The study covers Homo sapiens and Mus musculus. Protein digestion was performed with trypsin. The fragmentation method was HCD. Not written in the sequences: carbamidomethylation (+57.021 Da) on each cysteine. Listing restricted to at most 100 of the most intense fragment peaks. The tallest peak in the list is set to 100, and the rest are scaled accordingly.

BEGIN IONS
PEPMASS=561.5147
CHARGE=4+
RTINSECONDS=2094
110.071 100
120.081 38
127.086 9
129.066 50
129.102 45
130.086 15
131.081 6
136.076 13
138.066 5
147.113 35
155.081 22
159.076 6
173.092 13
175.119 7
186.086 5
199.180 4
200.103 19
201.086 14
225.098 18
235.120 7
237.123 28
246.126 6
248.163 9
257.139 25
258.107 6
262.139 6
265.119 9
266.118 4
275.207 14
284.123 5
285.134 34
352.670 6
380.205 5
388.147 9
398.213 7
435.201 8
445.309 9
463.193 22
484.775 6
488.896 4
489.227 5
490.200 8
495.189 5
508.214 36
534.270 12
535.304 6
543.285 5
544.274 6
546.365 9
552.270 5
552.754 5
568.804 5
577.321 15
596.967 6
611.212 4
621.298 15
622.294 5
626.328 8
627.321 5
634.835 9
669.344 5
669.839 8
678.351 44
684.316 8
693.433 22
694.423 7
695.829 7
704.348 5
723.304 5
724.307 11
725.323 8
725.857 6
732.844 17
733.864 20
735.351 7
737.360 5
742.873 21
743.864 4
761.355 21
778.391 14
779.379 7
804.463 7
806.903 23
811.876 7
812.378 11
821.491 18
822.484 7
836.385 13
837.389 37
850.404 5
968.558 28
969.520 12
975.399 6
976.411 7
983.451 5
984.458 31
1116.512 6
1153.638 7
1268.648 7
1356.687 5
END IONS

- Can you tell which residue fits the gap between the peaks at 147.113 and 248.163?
  The interval measures 101.050 and matches threonine (T), residue mass 101.048.

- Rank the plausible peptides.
  #1 HSPGEITGPGGHFMTSDSSLTK, secure

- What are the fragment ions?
  110.07 (imm. H); 120.08 (imm. F); 129.10 (y1-H2O); 130.09 (y1-NH3); 147.11 (y1); 225.10 (b2); 248.16 (y2); 284.12 (internal PGE); 352.67 (b7-H2O 2+); 488.90 (y14 3+); 489.23 (y14 3+ isotope); 490.20 (b5-H2O); 508.21 (b5); 535.30 (y5); 621.30 (b6); 622.29 (y18 3+); 684.32 (y13 2+); 732.84 (y14 2+); 737.36 (y7); 761.36 (y15 2+); 779.38 (b8); 811.88 (y16 2+); 812.38 (y16 2+ isotope); 1116.51 (y10)
Probably mixed in: AGAESDGQFQFTGIKK (3+, m/z 561.95): 129.07 (b2); 200.10 (b3); 275.21 (y2); 445.31 (y4); 693.43 (y6); 821.49 (y7); 968.56 (y8); 1153.64 (y10)